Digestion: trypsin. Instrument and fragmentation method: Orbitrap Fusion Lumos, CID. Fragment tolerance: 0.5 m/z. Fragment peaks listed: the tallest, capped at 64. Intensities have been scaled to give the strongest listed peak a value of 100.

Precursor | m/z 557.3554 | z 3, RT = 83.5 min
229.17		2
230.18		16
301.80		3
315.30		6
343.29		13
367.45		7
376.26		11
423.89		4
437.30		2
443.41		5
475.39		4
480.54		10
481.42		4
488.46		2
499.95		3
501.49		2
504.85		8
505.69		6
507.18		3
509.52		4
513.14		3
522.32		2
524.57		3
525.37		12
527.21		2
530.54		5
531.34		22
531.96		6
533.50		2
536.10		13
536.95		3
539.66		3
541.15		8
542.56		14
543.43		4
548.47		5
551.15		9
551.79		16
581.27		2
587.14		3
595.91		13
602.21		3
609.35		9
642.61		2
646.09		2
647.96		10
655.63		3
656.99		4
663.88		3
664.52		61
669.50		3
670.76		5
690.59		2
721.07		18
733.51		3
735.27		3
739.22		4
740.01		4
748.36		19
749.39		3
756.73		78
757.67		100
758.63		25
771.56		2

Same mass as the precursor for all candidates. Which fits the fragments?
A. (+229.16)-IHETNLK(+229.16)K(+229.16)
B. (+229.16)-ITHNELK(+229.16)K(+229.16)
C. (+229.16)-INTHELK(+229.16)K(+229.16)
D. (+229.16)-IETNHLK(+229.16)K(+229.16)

Candidate A, (+229.16)-IHETNLK(+229.16)K(+229.16). Matched b and y ion counts: 11 for A, 9 for B, 8 for C and 7 for D.

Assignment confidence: secure
Assignments: 343.29 is b1, 376.26 is y1, 531.34 is y5++, 595.91 is y6++, 609.35 is b3, 647.96 is b7++, 664.52 is y7++, 733.51 is y2